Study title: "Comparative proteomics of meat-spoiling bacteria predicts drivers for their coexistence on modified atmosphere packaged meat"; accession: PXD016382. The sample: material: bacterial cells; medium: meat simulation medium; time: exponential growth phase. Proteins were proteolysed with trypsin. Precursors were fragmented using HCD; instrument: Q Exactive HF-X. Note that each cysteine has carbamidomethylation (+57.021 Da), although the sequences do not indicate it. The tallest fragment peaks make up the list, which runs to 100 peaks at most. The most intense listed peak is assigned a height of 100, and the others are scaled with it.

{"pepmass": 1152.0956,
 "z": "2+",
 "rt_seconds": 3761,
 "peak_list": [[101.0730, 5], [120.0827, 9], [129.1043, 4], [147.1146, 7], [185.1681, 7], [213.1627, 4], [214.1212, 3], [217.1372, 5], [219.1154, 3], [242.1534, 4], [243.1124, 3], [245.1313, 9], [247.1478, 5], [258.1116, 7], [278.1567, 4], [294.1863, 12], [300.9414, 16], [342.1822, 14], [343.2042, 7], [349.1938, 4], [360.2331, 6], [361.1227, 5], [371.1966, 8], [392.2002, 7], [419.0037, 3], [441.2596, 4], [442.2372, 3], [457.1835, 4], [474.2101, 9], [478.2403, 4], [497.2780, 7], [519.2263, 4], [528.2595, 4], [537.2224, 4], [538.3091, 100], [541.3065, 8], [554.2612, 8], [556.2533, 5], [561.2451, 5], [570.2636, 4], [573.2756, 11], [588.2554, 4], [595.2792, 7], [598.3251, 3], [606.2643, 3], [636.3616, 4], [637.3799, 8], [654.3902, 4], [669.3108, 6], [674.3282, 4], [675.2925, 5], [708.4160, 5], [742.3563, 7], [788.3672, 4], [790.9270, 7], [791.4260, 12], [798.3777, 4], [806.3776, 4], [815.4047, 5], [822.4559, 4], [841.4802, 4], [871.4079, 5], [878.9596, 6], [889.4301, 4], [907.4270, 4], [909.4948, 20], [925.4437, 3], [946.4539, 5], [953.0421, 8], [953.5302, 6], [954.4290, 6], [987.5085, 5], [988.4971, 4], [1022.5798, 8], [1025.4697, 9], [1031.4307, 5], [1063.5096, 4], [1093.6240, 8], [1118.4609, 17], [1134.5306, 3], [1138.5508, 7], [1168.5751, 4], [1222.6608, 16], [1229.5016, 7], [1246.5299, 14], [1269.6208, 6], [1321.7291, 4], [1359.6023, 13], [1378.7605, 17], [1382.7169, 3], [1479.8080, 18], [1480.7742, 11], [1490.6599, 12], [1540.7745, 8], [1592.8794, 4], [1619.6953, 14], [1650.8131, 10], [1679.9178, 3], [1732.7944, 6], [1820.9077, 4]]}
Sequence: AFSSGSSSLTGVEAISNAVPFFK
Certainty: confident, 99%
Chemical formula: C104H159N25O34
Explained intensity: 38%
Cleavages seen: 17 of 22
Neutral mass: 2302.177 Da
Order not fixed by the main ion series: A1-F2, S3-S7
Interpreted peaks: 120.0827: immonium F | 129.1043: y1-H2O+ | 147.1146: y1+ | 219.1154: b2+ | 278.1567: a3+ | 294.1863: y2+ | 392.2002: internal PFF | 441.2596: y3+ | 519.2263: b6-H2O+ | 538.3091: y4+ | 606.2643: b7-H2O+ | 637.3799: y5+ | 708.4160: y6+ | 806.3776: b9-H2O+ | 822.4559: y7+ | 907.4270: b10-H2O+ | 909.4948: y8+ | 925.4437: b10+ | 1022.5798: y9+ | 1063.5096: b12-H2O+ | 1093.6240: y10+ | 1222.6608: y11+ | 1321.7291: y12+ | 1378.7605: y13+ | 1479.8080: y14+ | 1592.8794: y15+ | 1679.9178: y16+